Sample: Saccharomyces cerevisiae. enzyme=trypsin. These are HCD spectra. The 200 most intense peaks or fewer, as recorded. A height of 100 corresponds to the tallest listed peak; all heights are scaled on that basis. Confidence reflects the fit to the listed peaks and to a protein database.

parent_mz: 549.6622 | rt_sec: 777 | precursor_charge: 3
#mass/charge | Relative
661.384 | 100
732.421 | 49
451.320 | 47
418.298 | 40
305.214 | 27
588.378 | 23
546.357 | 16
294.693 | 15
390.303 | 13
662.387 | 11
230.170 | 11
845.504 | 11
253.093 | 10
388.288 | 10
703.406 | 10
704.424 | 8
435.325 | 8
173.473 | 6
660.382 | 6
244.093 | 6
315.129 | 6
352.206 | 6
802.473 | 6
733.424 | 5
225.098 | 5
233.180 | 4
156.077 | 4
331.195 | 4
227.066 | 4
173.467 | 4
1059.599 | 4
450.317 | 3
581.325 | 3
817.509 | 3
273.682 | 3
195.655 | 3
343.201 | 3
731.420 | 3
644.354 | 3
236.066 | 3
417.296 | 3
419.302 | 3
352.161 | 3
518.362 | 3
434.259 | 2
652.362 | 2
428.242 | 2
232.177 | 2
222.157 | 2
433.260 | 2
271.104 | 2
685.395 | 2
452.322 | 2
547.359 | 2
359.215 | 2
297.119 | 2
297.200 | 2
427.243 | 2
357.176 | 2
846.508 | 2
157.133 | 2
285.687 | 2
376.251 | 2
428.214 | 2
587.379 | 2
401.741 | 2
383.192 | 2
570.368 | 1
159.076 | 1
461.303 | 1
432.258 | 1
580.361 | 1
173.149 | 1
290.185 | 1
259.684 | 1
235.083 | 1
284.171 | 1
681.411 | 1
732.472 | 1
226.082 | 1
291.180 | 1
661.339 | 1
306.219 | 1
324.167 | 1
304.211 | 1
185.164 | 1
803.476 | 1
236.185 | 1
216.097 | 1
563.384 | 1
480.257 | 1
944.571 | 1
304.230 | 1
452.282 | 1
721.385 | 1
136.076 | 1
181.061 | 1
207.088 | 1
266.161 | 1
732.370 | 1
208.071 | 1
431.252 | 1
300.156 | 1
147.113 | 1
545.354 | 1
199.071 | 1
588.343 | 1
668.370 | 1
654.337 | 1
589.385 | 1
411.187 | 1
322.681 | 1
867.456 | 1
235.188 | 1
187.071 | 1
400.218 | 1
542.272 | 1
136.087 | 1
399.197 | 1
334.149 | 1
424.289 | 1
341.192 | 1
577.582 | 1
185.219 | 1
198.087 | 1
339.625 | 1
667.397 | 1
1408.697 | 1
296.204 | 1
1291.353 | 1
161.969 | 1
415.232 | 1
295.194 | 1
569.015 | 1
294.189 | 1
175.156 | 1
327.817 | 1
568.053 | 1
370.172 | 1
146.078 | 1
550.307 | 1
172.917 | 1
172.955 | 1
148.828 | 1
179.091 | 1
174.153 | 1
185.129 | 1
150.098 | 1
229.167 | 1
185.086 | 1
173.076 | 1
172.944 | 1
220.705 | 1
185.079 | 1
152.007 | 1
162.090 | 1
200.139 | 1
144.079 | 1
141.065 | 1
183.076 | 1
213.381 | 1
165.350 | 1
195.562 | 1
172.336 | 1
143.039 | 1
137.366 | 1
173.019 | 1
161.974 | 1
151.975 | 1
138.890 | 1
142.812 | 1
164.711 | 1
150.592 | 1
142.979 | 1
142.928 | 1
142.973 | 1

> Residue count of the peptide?
A total of 9 residues.

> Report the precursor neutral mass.
1645.965 Da, obtained as 3 × (m/z − 1.00728).

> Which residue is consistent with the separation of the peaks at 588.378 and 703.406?
Gap of 115.028 observed, consistent with residue mass 115.027 for aspartate (D).

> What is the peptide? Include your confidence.
[iTRAQ8plex]-LQDAIVDHK[iTRAQ8plex] (99%)

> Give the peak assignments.
b3+ (661.38); b4+ (732.42); y1+ (451.32); b1+ (418.30); tag ion (305.21); y2+ (588.38); b2+ (546.36); y2++ (294.69); a1+ (390.30); b3+ 13C (662.39); b5+ (845.50); DH internal (253.09); y3+ (703.41); a4+ (704.42); QD internal (244.09); QDA internal (315.13); y3++ (352.21); y4+ (802.47); b4+ 13C (733.42); DH-CO internal (225.10); b7+ (1059.60); a5+ (817.51); y3-H2O++ (343.20); b3-NH3+ (644.35); b1+ 13C (419.30); VDH internal (352.16); a2+ (518.36); y3-H2O+ (685.40); y1+ 13C (452.32); b2+ 13C (547.36); b5+ 13C (846.51); AI-CO internal (157.13); QDAI internal (428.21); y4++ (401.74); y2-H2O+ (570.37); DA-CO internal (159.08); tag ion 13C (306.22); y4+ 13C (803.48); QD-CO internal (216.10); b6+ (944.57); DAI internal (300.16); y2+ 13C (589.39); DA internal (187.07); y2++ 13C (295.19); AI internal (185.13)

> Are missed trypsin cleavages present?
None were missed.

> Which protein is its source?
Eisosome protein 1 (EIS1, Q05050), residues 572 to 580.

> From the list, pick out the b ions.
b1, b2, b3, b4, b5, b6 and b7.